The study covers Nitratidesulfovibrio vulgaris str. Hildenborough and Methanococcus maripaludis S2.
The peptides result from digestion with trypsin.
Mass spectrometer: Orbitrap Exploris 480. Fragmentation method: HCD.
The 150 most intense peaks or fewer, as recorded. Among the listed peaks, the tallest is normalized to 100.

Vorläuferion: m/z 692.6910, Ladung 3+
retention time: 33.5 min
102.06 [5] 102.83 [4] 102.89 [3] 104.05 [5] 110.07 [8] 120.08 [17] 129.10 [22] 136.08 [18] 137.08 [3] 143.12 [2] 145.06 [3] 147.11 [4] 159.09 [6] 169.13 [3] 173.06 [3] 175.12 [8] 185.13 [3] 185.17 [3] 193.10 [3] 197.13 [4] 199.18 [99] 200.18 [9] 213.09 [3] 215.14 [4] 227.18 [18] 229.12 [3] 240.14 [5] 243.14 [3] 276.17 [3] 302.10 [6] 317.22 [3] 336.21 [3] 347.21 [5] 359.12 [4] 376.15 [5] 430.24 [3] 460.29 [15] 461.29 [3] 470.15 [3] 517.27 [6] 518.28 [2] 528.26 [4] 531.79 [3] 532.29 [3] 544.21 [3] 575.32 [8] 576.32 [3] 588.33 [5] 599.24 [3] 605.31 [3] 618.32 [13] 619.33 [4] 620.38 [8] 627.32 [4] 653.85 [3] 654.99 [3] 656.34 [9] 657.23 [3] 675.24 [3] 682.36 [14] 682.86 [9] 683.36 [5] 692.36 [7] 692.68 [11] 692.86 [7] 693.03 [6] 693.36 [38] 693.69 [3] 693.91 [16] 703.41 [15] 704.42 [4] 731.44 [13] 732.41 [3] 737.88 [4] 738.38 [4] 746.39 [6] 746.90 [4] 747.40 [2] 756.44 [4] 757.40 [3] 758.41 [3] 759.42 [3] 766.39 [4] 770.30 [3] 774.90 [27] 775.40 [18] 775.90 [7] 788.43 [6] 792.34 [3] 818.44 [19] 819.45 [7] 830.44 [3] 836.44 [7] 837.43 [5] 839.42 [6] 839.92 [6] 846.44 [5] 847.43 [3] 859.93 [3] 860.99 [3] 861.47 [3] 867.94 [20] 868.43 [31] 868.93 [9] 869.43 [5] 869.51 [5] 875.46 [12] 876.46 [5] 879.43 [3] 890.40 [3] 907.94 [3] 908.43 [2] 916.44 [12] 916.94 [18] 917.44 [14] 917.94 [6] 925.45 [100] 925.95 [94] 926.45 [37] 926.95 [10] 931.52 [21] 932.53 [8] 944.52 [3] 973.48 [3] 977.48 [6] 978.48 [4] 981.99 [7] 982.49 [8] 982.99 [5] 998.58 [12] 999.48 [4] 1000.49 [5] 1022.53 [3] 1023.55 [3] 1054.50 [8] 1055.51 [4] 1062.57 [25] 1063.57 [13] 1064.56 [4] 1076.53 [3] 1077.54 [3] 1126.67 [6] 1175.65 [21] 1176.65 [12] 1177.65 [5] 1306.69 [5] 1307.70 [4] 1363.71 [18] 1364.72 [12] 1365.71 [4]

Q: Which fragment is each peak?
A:
175.12,y1
276.17,y2
347.21,y3
460.29,y4
703.41,y6
818.44,y7
931.52,y8
1062.57,y9
531.79,y9²⁺
1175.65,y10
588.33,y10²⁺
1306.69,y11
653.85,y11²⁺
1363.71,y12
682.36,y12²⁺
746.39,y13²⁺
774.90,y14²⁺
839.42,y15²⁺
867.94,y16²⁺
925.45,y17²⁺
981.99,y18²⁺
654.99,y18³⁺
227.18,b2
528.26,b5
737.88,y13-NH3²⁺
766.39,y14-NH3²⁺
916.44,y17-H2O²⁺
916.94,y17-NH3²⁺
199.18,a2
145.06,N[Deamidated]G-CO internal
173.06,N[Deamidated]G internal
185.13,LA internal
229.12,IN[Deamidated] internal
302.10,N[Deamidated]GE internal
359.12,N[Deamidated]GEG internal
102.06,immonium E
104.05,immonium M
200.18,a2 M+1
461.29,y4 M+1
532.29,y9²⁺ M+1
682.86,y12²⁺ M+1
683.36,y12²⁺ M+2
704.42,y6 M+1
746.90,y13²⁺ M+1
747.40,y13²⁺ M+2
775.40,y14²⁺ M+1
775.90,y14²⁺ M+2
819.45,y7 M+1
839.92,y15²⁺ M+1
917.44,y17-NH3²⁺ M+1
917.94,y17-NH3²⁺ M+2
925.95,y17²⁺ M+1
926.45,y17²⁺ M+2
926.95,y17²⁺ M+3
932.53,y8 M+1
982.49,y18²⁺ M+1
982.99,y18²⁺ M+2
1063.57,y9 M+1
1064.56,y9 M+2
1176.65,y10 M+1
1177.65,y10 M+2
1307.70,y11 M+1
1364.72,y12 M+1
1365.71,y12 M+2

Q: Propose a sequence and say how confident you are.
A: LIN[Deamidated]GEGQGMLMLDKDLATR, probability 98%